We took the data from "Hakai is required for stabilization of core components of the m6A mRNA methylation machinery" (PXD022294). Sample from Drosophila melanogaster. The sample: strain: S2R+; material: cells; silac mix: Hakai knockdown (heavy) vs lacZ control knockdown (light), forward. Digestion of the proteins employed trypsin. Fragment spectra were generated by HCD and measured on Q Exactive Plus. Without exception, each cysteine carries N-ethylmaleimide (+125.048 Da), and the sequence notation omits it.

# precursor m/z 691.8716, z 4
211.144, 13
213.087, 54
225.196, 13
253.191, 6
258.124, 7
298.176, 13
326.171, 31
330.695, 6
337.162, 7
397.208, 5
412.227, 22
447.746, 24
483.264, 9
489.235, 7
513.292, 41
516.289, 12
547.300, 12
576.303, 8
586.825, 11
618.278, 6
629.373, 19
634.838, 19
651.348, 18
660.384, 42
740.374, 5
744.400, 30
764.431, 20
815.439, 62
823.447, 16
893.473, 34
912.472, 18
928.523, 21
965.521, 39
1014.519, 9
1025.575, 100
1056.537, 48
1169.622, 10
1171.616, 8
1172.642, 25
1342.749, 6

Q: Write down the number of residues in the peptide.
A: 26 residues.

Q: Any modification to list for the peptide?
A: No, none to report.

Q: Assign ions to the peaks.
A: 211.144 internal-PI, 258.124 internal-AW, 330.695 b7++, 337.162 b4, 397.208 internal-PIAD, 412.227 b8++, 447.746 b9++, 483.264 b10++, 513.292 y9++, 516.289 y4, 547.300 b6, 576.303 b11++, 586.825 y10++, 629.373 y5, 660.384 b7, 740.374 b15++, 744.400 y6, 815.439 y7, 823.447 b8, 928.523 y8, 965.521 b10, 1025.575 y9, 1172.642 y10, 1342.749 y12

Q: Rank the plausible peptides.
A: GHAAPILYAAWAEAGLFPIADLNNLR
Match confidence: 99%

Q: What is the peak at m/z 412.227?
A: That's b8++ at m/z 412.227, in other words the first 8 residues (GHAAPILY), charge 2+.